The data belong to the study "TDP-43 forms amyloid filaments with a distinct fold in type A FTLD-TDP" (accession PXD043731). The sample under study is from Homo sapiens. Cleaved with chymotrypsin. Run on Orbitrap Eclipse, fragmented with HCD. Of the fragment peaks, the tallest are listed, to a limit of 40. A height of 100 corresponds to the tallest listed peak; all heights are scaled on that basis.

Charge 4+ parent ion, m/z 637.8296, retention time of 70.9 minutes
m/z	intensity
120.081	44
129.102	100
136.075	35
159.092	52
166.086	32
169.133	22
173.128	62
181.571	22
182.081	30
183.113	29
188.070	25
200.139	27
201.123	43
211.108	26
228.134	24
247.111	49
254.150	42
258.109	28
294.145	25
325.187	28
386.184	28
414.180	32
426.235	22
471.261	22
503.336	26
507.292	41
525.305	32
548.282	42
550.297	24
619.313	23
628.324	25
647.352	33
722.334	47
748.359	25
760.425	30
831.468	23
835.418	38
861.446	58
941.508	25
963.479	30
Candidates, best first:
#1 KKVFPPDEIEQVSNKDDMKTSL: uncertain
Observed mass: 2547.289 Da
Identified fragments: imm. F at 120.081 | b2++ at 129.102 | y2-H2O at 201.123 | b8++ at 471.261 | b4 at 503.336 | y11++ at 619.313 | b11-H2O++ at 647.352 | b8 at 941.508